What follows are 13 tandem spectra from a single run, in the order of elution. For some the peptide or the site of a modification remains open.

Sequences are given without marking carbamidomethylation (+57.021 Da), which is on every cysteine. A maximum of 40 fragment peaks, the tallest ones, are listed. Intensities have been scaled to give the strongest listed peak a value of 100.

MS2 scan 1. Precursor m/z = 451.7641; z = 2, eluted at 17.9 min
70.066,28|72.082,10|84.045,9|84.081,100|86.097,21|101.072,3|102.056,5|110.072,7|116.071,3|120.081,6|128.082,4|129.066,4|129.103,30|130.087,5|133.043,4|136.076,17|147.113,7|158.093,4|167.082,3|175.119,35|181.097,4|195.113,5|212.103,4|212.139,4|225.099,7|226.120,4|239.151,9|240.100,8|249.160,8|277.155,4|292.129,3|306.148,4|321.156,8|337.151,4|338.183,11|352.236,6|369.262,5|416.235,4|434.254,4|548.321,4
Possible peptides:
1. FAANVKPR (possible)
Explained peaks:
- y1 +R, 175.119
- y1-17, 158.093
- immonium P, 70.066
- immonium V, 72.082
- immonium K-17, 84.081
- immonium F, 120.081

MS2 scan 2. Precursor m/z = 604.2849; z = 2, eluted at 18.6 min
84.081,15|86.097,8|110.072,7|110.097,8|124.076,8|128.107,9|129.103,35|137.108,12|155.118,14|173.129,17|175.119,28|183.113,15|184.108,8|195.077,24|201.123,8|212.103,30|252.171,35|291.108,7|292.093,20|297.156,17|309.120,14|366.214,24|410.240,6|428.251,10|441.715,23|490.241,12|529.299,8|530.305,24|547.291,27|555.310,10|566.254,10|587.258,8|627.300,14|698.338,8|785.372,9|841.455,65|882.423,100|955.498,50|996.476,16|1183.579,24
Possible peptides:
1. NPNPSAHWER (confident)
Explained peaks:
- y1 +R, 175.119
- y3 +WE, 490.241
- y4 +H, 627.300
- y5 +A, 698.338
- y6 +S, 785.372
- y7 +P, 882.423
- y7^2+, 441.715
- y8 +N, 996.476
- b2 +NP, 212.103
- b2-17, 195.077
- b3-17, 309.120
- a2, 184.108
- immonium H, 110.072

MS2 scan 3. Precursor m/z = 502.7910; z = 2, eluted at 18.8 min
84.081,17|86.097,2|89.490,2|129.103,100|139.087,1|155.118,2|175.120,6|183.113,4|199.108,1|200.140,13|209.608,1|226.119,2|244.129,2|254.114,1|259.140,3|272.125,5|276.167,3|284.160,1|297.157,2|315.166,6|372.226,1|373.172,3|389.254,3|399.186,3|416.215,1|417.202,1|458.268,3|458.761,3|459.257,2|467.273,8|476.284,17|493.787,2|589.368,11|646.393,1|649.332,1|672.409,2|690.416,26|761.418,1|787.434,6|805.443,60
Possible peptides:
1. AKDTLSITR (confident)
Explained peaks:
- y1 +R, 175.120
- y2 +T, 276.167
- y3 +I, 389.254
- y4 +S, 476.284
- y5 +L, 589.368
- y6 +T, 690.416
- y7 +D, 805.443
- y8^2+ +K, 467.273
- b2 +AK, 200.140
- b3 +D, 315.166
- b4 +T, 416.215
- y2-17, 259.140
- y3-17, 372.226
- y4-17, 459.257
- y6-18, 672.409
- y7-18, 787.434
- y8-17^2+, 458.761
- b2-17, 183.113
- b3-18, 297.157
- b4-17, 399.186
- p-18^2+, 493.787
- int(KD), 244.129
- int(DTLS), 417.202
- immonium K-17, 84.081
- immonium L/I, 86.097

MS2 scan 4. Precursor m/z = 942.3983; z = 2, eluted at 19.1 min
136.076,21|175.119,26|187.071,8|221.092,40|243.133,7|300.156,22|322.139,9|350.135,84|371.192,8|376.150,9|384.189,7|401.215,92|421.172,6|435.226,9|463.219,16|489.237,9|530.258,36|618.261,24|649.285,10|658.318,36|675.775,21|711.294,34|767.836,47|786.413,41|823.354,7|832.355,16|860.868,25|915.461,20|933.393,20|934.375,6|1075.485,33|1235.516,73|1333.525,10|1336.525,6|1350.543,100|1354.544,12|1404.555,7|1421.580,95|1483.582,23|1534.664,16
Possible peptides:
1. YGELADCCEKQEPER (confident)
Explained peaks:
- y1 +R, 175.119
- y3 +PE, 401.215
- y4 +E, 530.258
- y5 +Q, 658.318
- y6 +K, 786.413
- y7 +E, 915.461
- y8 +C, 1075.485
- y9 +C, 1235.516
- y9^2+, 618.261
- y10 +D, 1350.543
- y10^2+, 675.775
- y11 +A, 1421.580
- y11^2+, 711.294
- y12 +L, 1534.664
- y12^2+, 767.836
- y13^2+ +E, 832.355
- y14^2+ +G, 860.868
- b2 +YG, 221.092
- b3 +E, 350.135
- b4 +L, 463.219
- b6 +AD, 649.285
- b11, 1354.544
- b12 +E, 1483.582
- y3-17, 384.189
- y10-17, 1333.525
- y11-17, 1404.555
- y13-18^2+, 823.354
- b11-18, 1336.525
- a3, 322.139
- a4, 435.226
- p-18^2+, 933.393
- int(GE), 187.071
- int(EL), 243.133
- int(GEL), 300.156
- int(GELA), 371.192
- immonium Y, 136.076

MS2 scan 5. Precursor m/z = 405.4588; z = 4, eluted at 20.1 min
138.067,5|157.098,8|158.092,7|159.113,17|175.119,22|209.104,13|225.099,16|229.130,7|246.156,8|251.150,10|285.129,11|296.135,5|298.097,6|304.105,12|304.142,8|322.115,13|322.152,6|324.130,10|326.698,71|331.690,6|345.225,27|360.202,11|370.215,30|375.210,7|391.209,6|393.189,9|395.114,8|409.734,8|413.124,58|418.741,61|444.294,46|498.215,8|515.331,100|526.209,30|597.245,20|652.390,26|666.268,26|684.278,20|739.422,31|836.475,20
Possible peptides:
1. DCHLASVPSHAVVAR (confident)
Explained peaks:
- y1 +R, 175.119
- y2 +A, 246.156
- y3 +V, 345.225
- y4 +V, 444.294
- y5 +A, 515.331
- y6 +H, 652.390
- y6^2+, 326.698
- y7 +S, 739.422
- y7^2+, 370.215
- y8 +P, 836.475
- y8^2+, 418.741
- b3 +DCH, 413.124
- b4 +L, 526.209
- b5 +A, 597.245
- b6 +S, 684.278
- y1-17, 158.092
- y2-17, 229.130
- y8-18^2+, 409.734
- b3-18, 395.114
- b6-18, 666.268
- a4, 498.215
- int(HA), 209.104
- int(SH), 225.099
- int(HL), 251.150
- int(SHA), 296.135
- int(CH), 298.097
- int(PSH-18), 304.142
- int(PSH), 322.152
- int(PSHA), 393.189

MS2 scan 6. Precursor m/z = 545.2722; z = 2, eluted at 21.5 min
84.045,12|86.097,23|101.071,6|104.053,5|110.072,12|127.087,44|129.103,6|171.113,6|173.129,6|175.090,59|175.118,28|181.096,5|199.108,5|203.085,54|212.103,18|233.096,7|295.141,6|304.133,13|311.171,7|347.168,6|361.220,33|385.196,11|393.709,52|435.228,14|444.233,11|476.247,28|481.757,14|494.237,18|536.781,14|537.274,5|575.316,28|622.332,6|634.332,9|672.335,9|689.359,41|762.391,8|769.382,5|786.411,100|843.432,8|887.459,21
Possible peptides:
1. AMTPNVDSVR (confident)
Explained peaks:
- y1 +R, 175.118
- y3 +SV, 361.220
- y4 +D, 476.247
- y5 +V, 575.316
- y6 +N, 689.359
- y7 +P, 786.411
- y7^2+, 393.709
- y8 +T, 887.459
- y8^2+, 444.233
- b2 +AM, 203.085
- b3 +T, 304.133
- y6-17, 672.335
- y7-17, 769.382
- y7-17^2+, 385.196
- y8-18^2+, 435.228
- a2, 175.090
- int(TP-28), 171.113
- int(TP-18), 181.096
- int(TP), 199.108
- int(PN), 212.103
- int(MT), 233.096
- int(PNV), 311.171
- immonium M, 104.053

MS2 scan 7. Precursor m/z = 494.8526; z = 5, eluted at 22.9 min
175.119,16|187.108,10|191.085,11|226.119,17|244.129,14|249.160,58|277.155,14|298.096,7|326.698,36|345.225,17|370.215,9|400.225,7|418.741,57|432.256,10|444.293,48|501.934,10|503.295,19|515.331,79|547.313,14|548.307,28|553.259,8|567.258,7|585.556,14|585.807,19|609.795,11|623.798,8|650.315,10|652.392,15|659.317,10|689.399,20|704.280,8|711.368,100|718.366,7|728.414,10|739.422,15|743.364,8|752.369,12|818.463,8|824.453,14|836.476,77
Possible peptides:
1. MSVDKYKDCHLASVPSHAVVAR (probable)
Explained peaks:
- y1 +R, 175.119
- y3 +VA, 345.225
- y4 +V, 444.293
- y5 +A, 515.331
- y6 +H, 652.392
- y6^2+, 326.698
- y7 +S, 739.422
- y7^2+, 370.215
- y8 +P, 836.476
- y8^2+, 418.741
- y11^2+ +ASV, 547.313
- y14^3+ +CHL, 501.934
- y19^3+, 718.366
- y8-18, 818.463
- a2, 191.085
- int(SV), 187.108
- int(DK), 244.129
- int(CH), 298.096

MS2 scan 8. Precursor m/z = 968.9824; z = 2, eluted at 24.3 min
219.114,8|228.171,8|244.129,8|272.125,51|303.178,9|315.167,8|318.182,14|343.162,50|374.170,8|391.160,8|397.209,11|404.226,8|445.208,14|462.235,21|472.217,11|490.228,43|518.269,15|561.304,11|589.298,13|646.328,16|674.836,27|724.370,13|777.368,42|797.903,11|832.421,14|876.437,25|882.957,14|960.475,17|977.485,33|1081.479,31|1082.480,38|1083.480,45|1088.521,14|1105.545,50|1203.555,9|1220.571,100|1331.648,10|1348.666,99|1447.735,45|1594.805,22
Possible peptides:
1. GDVAFVKDQTVMQNTAGR (confident)
Explained peaks:
- y3 +AGR, 303.178
- y4 +T, 404.226
- y5 +N, 518.269
- y6 +Q, 646.328
- y7 +M, 777.368
- y8 +V, 876.437
- y9 +T, 977.485
- y10 +Q, 1105.545
- y11 +D, 1220.571
- y12 +K, 1348.666
- y12^2+, 674.836
- y13 +V, 1447.735
- y13^2+, 724.370
- y14 +F, 1594.805
- y14^2+, 797.903
- y16^2+ +VA, 882.957
- b3 +GDV, 272.125
- b4 +A, 343.162
- b5 +F, 490.228
- b6 +V, 589.298
- b8 +KD, 832.421
- b9 +Q, 960.475
- y10-17, 1088.521
- y11-17, 1203.555
- y12-17, 1331.648
- b5-18, 472.217
- a3, 244.129
- a4, 315.167
- a5, 462.235
- a6, 561.304
- int(AF), 219.114
- int(VK), 228.171
- int(VAF), 318.182

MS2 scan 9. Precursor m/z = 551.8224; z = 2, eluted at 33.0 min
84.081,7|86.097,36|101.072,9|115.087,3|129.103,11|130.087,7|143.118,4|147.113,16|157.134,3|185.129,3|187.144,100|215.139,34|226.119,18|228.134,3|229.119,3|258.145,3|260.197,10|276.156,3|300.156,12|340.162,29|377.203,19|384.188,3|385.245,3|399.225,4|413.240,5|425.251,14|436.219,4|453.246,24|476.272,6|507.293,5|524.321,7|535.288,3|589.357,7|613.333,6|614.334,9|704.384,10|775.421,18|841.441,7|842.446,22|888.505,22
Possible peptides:
1. TLLADLVTEK (confident)
Explained peaks:
- y1 +K, 147.113
- y2 +E, 276.156
- y3 +T, 377.203
- y4 +V, 476.272
- y5 +L, 589.357
- y6 +D, 704.384
- y7 +A, 775.421
- y8 +L, 888.505
- b2 +TL, 215.139
- y1-18, 129.103
- y1-17, 130.087
- y2-18, 258.145
- a2, 187.144
- int(LA-28), 157.134
- int(LA), 185.129
- int(DL), 229.119
- int(LAD), 300.156
- int(ADLV), 399.225
- int(LLAD), 413.240
- immonium K-17, 84.081
- immonium L/I, 86.097

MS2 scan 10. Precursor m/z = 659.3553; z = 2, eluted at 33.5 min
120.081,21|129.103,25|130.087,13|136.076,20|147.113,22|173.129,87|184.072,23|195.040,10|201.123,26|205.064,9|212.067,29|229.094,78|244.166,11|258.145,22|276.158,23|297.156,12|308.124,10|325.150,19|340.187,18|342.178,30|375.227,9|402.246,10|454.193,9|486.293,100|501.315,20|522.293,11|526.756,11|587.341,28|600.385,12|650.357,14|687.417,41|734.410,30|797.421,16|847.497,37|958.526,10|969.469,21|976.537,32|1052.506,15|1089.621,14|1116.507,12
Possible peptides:
1. NNLELFTPLEK (confident)
Source protein: Vitamin K-dependent protein S (PROS1, A0A384D6Q6)
Explained peaks:
- y1 +K, 147.113
- y2 +E, 276.158
- y4 +PL, 486.293
- y5 +T, 587.341
- y6 +F, 734.410
- y7 +L, 847.497
- y8 +E, 976.537
- y9 +L, 1089.621
- b2 +NN, 229.094
- b3 +L, 342.178
- y1-18, 129.103
- y1-17, 130.087
- y2-18, 258.145
- y8-18, 958.526
- b2-17, 212.067
- b3-17, 325.150
- b4-17, 454.193
- p-18^2+, 650.357
- int(PLE), 340.187
- immonium F, 120.081

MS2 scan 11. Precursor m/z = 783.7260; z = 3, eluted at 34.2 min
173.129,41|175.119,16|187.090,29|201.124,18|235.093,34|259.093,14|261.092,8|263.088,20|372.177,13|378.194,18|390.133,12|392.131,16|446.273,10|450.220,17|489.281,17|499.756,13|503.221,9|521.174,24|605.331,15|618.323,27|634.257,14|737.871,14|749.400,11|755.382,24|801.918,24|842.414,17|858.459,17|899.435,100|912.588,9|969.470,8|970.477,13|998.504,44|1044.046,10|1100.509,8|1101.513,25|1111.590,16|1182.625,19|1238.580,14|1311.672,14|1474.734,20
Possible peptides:
1. MMEEIIKYEALVGSHESNIR (confident)
Explained peaks:
- y1 +R, 175.119
- y4 +SNI, 489.281
- y5 +E, 618.323
- y6 +H, 755.382
- y6^2+, 378.194
- y7 +S, 842.414
- y8 +G, 899.435
- y8^2+, 450.220
- y9 +V, 998.504
- y9^2+, 499.756
- y10 +L, 1111.590
- y11 +A, 1182.625
- y12 +E, 1311.672
- y13 +Y, 1474.734
- y13^2+, 737.871
- y14^2+ +K, 801.918
- y15^2+ +I, 858.459
- y18^2+ +EEI, 1044.046
- b2 +MM, 263.088
- b3 +E, 392.131
- b4 +E, 521.174
- b5 +I, 634.257
- b10, 1238.580
- a2, 235.093
- int(EE), 259.093
- int(ME), 261.092
- int(EEI), 372.177
- int(MEE), 390.133
- int(MEEI), 503.221

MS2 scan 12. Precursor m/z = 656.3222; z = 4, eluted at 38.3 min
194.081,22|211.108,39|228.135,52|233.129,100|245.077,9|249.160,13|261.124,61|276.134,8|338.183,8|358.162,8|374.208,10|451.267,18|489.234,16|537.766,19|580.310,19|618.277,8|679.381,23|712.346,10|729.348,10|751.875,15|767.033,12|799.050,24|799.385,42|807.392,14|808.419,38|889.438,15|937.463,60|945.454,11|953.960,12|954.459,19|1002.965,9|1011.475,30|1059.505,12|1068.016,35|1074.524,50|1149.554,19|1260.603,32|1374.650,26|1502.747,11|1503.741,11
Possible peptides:
1. VQPYLDEFQKNWHEEVELYR (confident)
Source protein: Apolipoprotein A-I (APOA1, A0A452S0P0)
Explained peaks:
- y2 +YR, 338.183
- y3 +L, 451.267
- y4 +E, 580.310
- y5 +V, 679.381
- y6 +E, 808.419
- y7 +E, 937.463
- y8 +H, 1074.524
- y8^2+, 537.766
- y9 +W, 1260.603
- y10 +N, 1374.650
- y11 +K, 1502.747
- y11^2+, 751.875
- y13^2+ +FQ, 889.438
- y14^2+ +E, 953.960
- y15^2+ +D, 1011.475
- y16^2+ +L, 1068.016
- y16^3+, 712.346
- y17^2+ +Y, 1149.554
- y18^3+ +P, 799.050
- b2 +VQ, 228.135
- y12-17^2+, 807.392
- y14-17^2+, 945.454
- y15-17^2+, 1002.965
- y16-17^2+, 1059.505
- b2-17, 211.108
- int(PY-28), 233.129
- int(DE), 245.077
- int(PY), 261.124
- int(FQ), 276.134
- int(LDE), 358.162
- int(PYL), 374.208
- int(PYLD), 489.234
- int(PYLDE), 618.277
- y18^3+ 13C, 799.385
- y14^2+ 13C, 954.459
- y11 13C, 1503.741

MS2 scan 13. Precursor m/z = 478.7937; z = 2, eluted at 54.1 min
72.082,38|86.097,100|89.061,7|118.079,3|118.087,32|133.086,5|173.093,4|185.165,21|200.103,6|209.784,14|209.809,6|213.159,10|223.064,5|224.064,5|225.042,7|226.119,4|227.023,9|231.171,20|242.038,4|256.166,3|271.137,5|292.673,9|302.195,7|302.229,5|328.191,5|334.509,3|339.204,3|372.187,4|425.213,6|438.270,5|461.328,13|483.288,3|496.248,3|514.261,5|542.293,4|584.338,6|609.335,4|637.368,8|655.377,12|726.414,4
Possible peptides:
1. LVATAQAALV (confident)
Explained peaks:
- y1 +V, 118.087
- y2 +L, 231.171
- b2 +LV, 213.159
- b6, 584.338
- b7 +A, 655.377
- b8 +A, 726.414
- b5-18, 438.270
- b7-18, 637.368
- a2, 185.165
- int(AT), 173.093
- int(AQ), 200.103
- int(AAL), 256.166
- int(ATAQ), 372.187
- immonium V, 72.082
- immonium L/I, 86.097

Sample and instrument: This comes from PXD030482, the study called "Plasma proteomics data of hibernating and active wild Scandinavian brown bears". The specimen is from Ursus arctos arctos. Plasma proteomics of wild subadult Scandinavian brown bears sampled during hibernation (winter) and in the active state (summer). Paired winter and summer samples from the same bears allow identification of proteins linked to hibernation physiology. EDTA plasma denatured with deoxycholate, reduced, alkylated, 50K MWCO filtration, permeate trypsin digested, StageTip desalted; nanoLC (C18, 60 min gradient) Q Exactive HF, data-dependent top-20 HCD, positive mode. Sample conditions: material: blood plasma (EDTA); extract: 50K MWCO filter permeate. Protein digestion was performed with trypsin. Setup: Q Exactive HF, HCD.